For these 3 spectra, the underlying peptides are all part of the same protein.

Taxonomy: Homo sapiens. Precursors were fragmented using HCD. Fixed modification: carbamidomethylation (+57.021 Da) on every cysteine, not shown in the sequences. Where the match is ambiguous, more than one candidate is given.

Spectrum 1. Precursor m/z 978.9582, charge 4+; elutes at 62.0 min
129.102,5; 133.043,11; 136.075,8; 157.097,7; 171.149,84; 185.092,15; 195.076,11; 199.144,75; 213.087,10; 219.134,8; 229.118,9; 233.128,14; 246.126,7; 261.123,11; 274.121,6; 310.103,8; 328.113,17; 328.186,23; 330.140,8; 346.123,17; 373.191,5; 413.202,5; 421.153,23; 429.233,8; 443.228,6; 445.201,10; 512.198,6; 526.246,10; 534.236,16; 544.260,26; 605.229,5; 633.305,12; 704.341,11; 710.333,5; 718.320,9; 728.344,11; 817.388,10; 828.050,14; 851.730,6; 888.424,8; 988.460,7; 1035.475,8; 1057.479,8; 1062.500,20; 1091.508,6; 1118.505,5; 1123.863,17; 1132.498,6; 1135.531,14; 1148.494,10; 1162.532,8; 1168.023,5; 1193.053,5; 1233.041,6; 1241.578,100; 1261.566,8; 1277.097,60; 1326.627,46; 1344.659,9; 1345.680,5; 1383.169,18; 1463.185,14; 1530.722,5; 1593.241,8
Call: VVETDPSPYCIVAPDTVIHCEGEPIKREDEEESL
Posterior probability: 99%
Not ruled out: none
Marked peaks:
y2: 219.134
y11: 1344.659
y13: 1530.722
y17²⁺: 1035.475
y19²⁺: 1135.531
y20²⁺: 1193.053
y21²⁺: 1241.578
y21³⁺: 828.050
y22²⁺: 1277.097
y22³⁺: 851.730
y23²⁺: 1326.627
y24²⁺: 1383.169
y25²⁺: 1463.185
y27²⁺: 1593.241
y27³⁺: 1062.500
y28³⁺: 1091.508
y29³⁺: 1123.863
b2: 199.144
b3: 328.186
b4: 429.233
b5: 544.260
b7: 728.344
b9: 988.460
b10: 1148.494
b11: 1261.566
b5-H2O: 526.246
b7-H2O: 710.333
a2: 171.149
internal PS-CO: 157.097
internal PS: 185.092
internal DP: 213.087
internal VE: 229.118
internal PY-CO: 233.128
internal CI-CO: 246.126
internal PY: 261.123
internal CI: 274.121
internal ETD-H2O: 328.113
internal ETD: 346.123
internal CIV: 373.191
internal PDTV: 413.202
internal PYC: 421.153
internal PYCI: 534.236
internal PYCIV: 633.305
internal PYCIVA: 704.341
internal PSPYCI: 718.320
imm C(cam): 133.043
imm Y: 136.075

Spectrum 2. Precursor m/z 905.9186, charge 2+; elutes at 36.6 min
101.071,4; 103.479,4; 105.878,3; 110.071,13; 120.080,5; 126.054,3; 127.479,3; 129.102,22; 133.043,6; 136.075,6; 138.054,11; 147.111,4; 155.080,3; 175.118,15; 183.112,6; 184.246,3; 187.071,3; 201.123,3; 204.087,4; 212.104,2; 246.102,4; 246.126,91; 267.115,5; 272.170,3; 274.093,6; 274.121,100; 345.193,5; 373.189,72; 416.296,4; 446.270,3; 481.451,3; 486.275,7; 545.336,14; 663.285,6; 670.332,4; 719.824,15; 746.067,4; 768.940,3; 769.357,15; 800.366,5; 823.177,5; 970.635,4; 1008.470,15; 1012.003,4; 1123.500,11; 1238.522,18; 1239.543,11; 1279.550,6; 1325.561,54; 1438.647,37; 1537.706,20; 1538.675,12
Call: CIVLSDDTCSDEKIR
Posterior probability: 99%
Not ruled out: none
Marked peaks:
y1: 175.118
y3: 416.296
y4: 545.336
y8: 1008.470
y9: 1123.500
y10: 1238.522
y11: 1325.561
y11²⁺: 663.285
y12: 1438.647
y12²⁺: 719.824
y13: 1537.706
y13²⁺: 769.357
b2: 274.121
b3: 373.189
b4: 486.275
a1: 133.043
a2: 246.126
a3: 345.193
internal LS-H2O: 183.112
internal LS: 201.123

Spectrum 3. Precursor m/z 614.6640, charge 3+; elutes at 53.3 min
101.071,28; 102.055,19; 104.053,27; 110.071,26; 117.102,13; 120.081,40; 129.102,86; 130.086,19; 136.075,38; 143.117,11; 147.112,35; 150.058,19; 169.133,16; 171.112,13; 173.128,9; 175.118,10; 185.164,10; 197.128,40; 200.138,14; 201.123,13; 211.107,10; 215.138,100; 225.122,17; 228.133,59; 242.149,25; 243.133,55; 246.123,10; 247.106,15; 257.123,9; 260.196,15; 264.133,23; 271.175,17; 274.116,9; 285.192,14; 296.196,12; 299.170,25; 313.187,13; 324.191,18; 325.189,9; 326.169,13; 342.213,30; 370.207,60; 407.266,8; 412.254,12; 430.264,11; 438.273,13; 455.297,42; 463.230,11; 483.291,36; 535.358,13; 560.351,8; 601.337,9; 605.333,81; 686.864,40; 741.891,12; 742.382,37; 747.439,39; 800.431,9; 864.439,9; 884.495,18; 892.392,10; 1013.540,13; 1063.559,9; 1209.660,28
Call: ELVQYPVEHPDKFLK
Posterior probability: 99%
Not ruled out: none
Marked peaks:
y1: 147.112
y2: 260.196
y3: 407.266
y4: 535.358
y6: 747.439
y7: 884.495
y8: 1013.540
y10: 1209.660
y10²⁺: 605.333
y11²⁺: 686.864
y13²⁺: 800.431
b2: 243.133
y1-H2O: 129.102
y1-NH3: 130.086
y12-H2O²⁺: 741.891
y12-NH3²⁺: 742.382
b2-H2O: 225.122
b3-H2O: 324.191
a1: 102.055
a2: 215.138
internal PV-CO: 169.133
internal PV: 197.128
internal VQ-CO: 200.138
internal VQ: 228.133
internal PVE: 326.169
internal PVEH: 463.230
internal PDKFL: 601.337
imm Q: 101.071
imm H: 110.071
imm F: 120.081
imm Y: 136.075

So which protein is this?
Transitional endoplasmic reticulum ATPase (VCP, P55072).

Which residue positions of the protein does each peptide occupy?
CIVLSDDTCSDEKIR (69-83), VVETDPSPYCIVAPDTVIHCEGEPIKREDEEESL (165-198), ELVQYPVEHPDKFLK (491-505).

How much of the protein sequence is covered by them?
In residues: 64 of 806, or 8%.